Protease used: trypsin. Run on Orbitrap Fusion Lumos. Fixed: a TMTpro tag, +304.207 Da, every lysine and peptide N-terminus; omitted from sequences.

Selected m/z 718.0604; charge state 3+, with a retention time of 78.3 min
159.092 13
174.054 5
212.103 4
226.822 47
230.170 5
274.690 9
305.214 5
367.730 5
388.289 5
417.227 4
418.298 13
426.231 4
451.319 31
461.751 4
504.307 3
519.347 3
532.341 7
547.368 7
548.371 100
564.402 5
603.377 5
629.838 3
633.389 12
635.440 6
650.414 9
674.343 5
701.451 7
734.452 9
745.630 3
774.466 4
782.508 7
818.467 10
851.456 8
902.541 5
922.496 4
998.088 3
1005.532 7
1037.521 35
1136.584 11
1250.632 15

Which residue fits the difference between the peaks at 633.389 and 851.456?
The gap comes to 218.067. The residue that fits is tryptophan (W) with dioxidation, residue mass 218.069.

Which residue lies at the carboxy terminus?
That is lysine (K).

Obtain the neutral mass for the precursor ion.
2151.159 Da, obtained as 3 × (m/z − 1.00728).

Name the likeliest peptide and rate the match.
INTW[Dioxidation]ADVNPAWPK - 0.90

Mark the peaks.
159.092 immonium W, 212.103 NP internal, 274.690 y2 2+, 305.214 intact tag, 367.730 y3 2+, 418.298 b1, 451.319 y1, 532.341 b2, 548.371 y2, 633.389 b3, 734.452 y3, 851.456 b4, 902.541 y5, 922.496 b5, 1037.521 b6, 1136.584 b7, 1250.632 b8

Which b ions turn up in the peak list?
b1, b2, b3, b4, b5, b6, b7 and b8.

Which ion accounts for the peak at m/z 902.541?
m/z 902.541 corresponds to y5, i.e. the last 5 residues (PAWPK), charge 1+.